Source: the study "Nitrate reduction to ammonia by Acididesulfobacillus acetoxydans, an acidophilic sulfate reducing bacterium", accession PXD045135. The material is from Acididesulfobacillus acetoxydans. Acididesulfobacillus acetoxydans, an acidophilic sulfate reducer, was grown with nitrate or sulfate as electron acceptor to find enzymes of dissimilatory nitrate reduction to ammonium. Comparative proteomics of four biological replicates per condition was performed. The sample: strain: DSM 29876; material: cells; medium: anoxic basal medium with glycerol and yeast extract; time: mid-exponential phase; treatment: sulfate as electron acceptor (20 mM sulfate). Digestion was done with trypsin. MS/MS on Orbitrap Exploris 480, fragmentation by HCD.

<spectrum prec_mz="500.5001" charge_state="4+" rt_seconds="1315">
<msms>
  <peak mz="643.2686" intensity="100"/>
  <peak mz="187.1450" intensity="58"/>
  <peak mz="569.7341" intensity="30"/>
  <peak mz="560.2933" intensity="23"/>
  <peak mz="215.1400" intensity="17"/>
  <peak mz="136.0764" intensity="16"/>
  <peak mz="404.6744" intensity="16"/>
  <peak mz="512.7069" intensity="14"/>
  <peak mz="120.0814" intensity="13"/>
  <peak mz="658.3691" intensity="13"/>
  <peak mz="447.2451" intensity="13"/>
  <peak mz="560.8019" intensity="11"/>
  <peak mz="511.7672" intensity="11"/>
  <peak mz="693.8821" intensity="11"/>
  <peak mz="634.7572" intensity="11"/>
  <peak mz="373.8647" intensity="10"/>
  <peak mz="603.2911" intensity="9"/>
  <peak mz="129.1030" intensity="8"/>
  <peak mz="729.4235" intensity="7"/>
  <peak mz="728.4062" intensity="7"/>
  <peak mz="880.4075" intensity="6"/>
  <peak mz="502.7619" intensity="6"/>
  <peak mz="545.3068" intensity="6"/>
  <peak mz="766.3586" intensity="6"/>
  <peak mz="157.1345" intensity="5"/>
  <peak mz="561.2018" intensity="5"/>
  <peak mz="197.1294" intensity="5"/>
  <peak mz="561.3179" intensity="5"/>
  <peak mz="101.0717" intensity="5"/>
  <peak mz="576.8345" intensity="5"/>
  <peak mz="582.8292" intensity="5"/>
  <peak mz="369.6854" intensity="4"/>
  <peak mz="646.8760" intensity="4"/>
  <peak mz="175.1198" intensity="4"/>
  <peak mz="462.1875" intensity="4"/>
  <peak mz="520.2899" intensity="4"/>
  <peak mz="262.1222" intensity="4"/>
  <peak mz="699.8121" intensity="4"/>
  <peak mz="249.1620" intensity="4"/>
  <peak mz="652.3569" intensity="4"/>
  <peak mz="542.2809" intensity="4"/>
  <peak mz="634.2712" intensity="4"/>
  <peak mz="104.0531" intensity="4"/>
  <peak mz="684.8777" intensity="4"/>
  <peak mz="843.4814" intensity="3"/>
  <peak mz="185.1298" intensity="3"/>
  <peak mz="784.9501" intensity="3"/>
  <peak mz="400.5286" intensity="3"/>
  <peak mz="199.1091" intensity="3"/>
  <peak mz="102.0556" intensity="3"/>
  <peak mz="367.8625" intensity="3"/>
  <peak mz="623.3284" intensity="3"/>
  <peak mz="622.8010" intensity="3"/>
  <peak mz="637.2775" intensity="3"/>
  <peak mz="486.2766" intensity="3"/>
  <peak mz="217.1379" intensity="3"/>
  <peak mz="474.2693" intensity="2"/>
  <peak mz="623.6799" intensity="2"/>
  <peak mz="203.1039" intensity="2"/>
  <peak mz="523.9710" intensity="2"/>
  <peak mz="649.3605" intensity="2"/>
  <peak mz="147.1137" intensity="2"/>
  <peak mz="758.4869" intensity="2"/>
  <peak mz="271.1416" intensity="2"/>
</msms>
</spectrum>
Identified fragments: y1 +R 175.12; y7++ 447.25; y8++ +E 511.77; y9++ +P 560.29; y9+++ 373.86; b5 603.29; b6 +Y 766.36; b7 +N 880.41; y8-H2O++ 502.76; a2 217.14; imm. E 102.06; imm. M 104.05; imm. F 120.08; imm. Y 136.08
Top candidate: MLRSDYNPEMVANFRR
Posterior probability: 90%
Lower-ranked matches: none
Calculated mass: 1997.9564 Da
Explained intensity: 22%
Backbone bonds with an ion: 6 of 15
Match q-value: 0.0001
Protein: Oligoendopeptidase F (DEACI_1068, A0A8S0Y288)
Species: Acididesulfobacillus acetoxydans
Neutral mass: 1997.971 Da
Stretches of unproven order: M1-D5, M10-R15